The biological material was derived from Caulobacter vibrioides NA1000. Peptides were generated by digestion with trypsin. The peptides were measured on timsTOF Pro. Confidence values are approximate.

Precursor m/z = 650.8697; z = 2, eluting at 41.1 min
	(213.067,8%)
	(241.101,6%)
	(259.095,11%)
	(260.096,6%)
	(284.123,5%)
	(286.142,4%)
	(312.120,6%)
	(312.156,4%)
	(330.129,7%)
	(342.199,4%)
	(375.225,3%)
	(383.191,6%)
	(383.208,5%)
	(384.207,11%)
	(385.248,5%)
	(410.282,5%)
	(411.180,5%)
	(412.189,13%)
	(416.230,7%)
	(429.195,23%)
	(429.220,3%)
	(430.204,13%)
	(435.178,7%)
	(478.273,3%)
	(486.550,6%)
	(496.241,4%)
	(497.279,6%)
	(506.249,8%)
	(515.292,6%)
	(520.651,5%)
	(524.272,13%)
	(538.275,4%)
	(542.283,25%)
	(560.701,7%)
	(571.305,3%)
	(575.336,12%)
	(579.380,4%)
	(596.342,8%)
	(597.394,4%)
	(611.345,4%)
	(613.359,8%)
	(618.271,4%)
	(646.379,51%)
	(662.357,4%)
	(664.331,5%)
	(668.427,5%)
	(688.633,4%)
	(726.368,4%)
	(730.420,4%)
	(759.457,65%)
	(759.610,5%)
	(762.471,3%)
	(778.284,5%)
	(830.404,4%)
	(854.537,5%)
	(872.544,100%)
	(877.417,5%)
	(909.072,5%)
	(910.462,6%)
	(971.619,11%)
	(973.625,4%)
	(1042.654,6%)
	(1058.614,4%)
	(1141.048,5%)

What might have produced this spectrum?
EEAVILASIVEK (confidence 0.99)

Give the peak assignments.
872.544 = y8, 759.457 = y7, 646.379 = y6, 542.283 = b5, 429.195 = b4, 524.272 = b5-H2O, 575.336 = y5, 259.095 = b2, 971.619 = y9, 330.129 = b3, 1042.654 = y10, 312.120 = b3-H2O, 385.248 = int. ILAS, 854.537 = y8-H2O, 411.180 = b4-H2O, 375.225 = y3